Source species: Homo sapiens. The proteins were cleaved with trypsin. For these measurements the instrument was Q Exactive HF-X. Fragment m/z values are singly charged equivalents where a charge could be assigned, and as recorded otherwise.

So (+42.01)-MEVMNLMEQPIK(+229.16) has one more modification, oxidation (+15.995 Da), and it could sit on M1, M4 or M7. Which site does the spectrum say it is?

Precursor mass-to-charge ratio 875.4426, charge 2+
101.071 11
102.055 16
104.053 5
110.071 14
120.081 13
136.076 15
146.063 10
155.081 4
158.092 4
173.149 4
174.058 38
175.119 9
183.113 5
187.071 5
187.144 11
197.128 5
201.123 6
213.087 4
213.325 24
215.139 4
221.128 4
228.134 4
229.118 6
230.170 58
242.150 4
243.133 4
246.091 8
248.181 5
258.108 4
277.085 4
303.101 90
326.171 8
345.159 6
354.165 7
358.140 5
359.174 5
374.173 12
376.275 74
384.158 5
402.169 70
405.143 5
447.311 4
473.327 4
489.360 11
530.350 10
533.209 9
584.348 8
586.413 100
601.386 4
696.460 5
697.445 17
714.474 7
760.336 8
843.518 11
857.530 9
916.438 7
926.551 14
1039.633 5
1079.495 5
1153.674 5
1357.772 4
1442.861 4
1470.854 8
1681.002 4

It is on M7, making the peptide (+42.01)-MEVMNLM(+15.99)EQPIK(+229.16). b4 at 533.209 and b6 at 760.336 can be matched with the modification on M7, but not with it on M4. Fits M7, not M1: b1 at 174.058, b2 at 303.101 and b3 at 402.169.

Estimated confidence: 0.99
Identified fragments: 101.07 immonium Q | 102.06 immonium E | 104.05 immonium M | 146.06 a1 | 174.06 b1 | 201.12 int. EV-CO | 228.13 int. NL | 229.12 int. EV | 230.17 intact tag | 246.09 int. MN | 258.11 int. EQ | 277.09 int. M(+15.99)E | 303.10 b2 | 345.16 int. VMN | 359.17 int. MNL | 374.17 a3 | 376.28 y1 | 384.16 b3-H2O | 402.17 b3 | 405.14 int. M(+15.99)EQ | 489.36 y2 | 533.21 b4 | 586.41 y3 | 696.46 y4-H2O | 697.45 y4-NH3 | 714.47 y4 | 760.34 b6 | 843.52 y5 | 926.55 y6-CH4SO | 1039.63 y7-CH4SO | 1153.67 y8-CH4SO